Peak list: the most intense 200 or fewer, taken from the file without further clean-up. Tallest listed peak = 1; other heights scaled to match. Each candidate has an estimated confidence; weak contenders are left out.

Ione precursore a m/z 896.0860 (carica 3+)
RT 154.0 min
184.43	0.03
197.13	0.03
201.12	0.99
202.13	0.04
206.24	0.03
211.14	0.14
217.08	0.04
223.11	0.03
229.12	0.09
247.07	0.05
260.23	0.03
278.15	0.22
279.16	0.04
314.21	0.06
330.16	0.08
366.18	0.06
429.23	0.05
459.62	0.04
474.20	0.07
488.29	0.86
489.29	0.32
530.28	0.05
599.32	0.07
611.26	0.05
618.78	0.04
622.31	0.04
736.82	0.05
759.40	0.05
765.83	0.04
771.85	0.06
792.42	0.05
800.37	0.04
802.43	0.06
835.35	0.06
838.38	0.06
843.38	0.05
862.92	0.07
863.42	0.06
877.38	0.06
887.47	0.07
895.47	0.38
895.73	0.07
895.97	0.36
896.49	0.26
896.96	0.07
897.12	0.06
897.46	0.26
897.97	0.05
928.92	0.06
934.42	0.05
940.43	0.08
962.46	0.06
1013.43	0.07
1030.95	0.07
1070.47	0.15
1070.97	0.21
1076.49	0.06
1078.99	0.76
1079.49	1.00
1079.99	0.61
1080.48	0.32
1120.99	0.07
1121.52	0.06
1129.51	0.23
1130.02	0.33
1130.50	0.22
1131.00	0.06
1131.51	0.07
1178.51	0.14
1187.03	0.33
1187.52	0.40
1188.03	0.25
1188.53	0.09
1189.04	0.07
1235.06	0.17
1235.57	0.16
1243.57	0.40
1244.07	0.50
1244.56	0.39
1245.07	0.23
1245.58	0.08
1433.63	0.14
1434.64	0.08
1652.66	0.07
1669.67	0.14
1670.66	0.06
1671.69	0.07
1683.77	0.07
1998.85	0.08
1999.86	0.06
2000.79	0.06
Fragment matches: 278.15 [y(2) +MK]; 488.29 [y(4) +PI]; 802.43 [y(6) +WQ]; 962.46 [y(7) +C[Carbamidomethyl]]; 1076.49 [y(8) +N]; 1433.63 [y(11) +NNE]; 1683.77 [y(13) +HI]; 1078.99 [y(18)^2+]; 1129.51 [y(19)^2+ +T]; 1187.03 [y(20)^2+ +D]; 1243.57 [y(21)^2+ +I]; 201.12 [b(2) +TV]; 314.21 [b(3) +I]; 429.23 [b(4) +D]; 530.28 [b(5) +T]; 599.32 [y(5)-NH3]; 1070.47 [y(18)-NH3^2+]; 1120.99 [y(19)-NH3^2+]; 1178.51 [y(20)-NH3^2+]; 1235.06 [y(21)-NH3^2+]; 211.14 [int(PI)]; 217.08 [int(DT)]; 229.12 [int(ID)]; 330.16 [int(IDT)]; 366.18 [int(DHI)]; 474.20 [int(PGFGD)]; 611.26 [int(PGFGDH)]; 202.13 [b(2) iso1]; 279.16 [y(2) iso1]; 489.29 [y(4) iso1]; 1070.97 [y(18)-NH3^2+ iso1]; 1079.49 [y(18)^2+ iso1]; 1079.99 [y(18)^2+ iso2]; 1080.48 [y(18)^2+ iso3]; 1130.02 [y(19)^2+ iso1]; 1187.52 [y(20)^2+ iso1]; 1188.03 [y(20)^2+ iso2]; 1188.53 [y(20)^2+ iso3]; 1235.57 [y(21)-NH3^2+ iso1]; 1244.07 [y(21)^2+ iso1]; 1434.64 [y(11) iso1]
Top hit: TVIDTPGFGDHINNENC[Carbamidomethyl]WQPIMK
Confidence: 0.99
Competing matches: none
Modified residues: carbamidomethylation on C17
Monoisotopic mass: 2685.2316 Da
Precursor error: +1.7 ppm
Matched intensity: 68%
Protein match: Septin-9 (SEPTIN9, Q9UHD8)
Protein positions: 359-381
Order taken from the database: T1-V2, P6-D10, H11-I12, N13-E15, W18-Q19, P20-I21, M22-K23

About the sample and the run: Species of origin: Homo sapiens. Experimental condition: material: peripheral blood mononuclear cell nuclear extract; treatment: none (nuclear proteome); extract: nuclear extract, FASP digest; method: label-free, SAX fractionation; fraction: SAX pH 4. Fragmentation technique: HCD.